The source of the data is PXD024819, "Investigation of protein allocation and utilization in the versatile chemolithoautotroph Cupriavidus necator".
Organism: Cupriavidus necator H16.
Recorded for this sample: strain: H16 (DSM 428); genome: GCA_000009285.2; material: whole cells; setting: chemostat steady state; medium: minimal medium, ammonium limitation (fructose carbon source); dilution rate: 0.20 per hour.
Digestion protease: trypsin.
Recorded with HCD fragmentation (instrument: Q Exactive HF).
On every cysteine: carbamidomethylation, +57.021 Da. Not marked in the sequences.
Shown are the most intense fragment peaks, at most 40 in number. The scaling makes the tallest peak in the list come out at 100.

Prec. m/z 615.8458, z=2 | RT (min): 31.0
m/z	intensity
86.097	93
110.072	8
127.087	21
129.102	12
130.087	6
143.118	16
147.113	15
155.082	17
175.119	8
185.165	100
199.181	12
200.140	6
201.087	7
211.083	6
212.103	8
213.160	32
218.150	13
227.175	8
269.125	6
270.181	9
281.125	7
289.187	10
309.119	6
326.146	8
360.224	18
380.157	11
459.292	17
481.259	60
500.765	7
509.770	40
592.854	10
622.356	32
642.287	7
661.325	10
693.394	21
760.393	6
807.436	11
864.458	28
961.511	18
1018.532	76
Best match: IVGPGNAYVAAAK
Match confidence: very strong, 99%
Alternatives: -
Modified residues: none
Elemental formula: C56H91N15O16
Precursor error: +0.2 ppm
Intensity explained: 84%
Bonds covered: 11 of 12
Species: Cupriavidus necator
Residues whose order the peaks leave open: I1-V2
Assigned peaks: immonium L/I 86.097, internal GP-28 127.087, y1-18 129.102, y1-17 130.087, y1 147.113, internal GP 155.082, a2 185.165, y2-18 200.140, internal GPG 212.103, b2 213.160, y2 218.150, internal PGN 269.125, b3 270.181, y3 289.187, internal GPGN 326.146, y4 360.224, y5 459.292, y10^2+ 481.259, y11^2+ 509.770, y6 622.356, y7 693.394, y8 807.436, y9 864.458, y10 961.511, y11 1018.532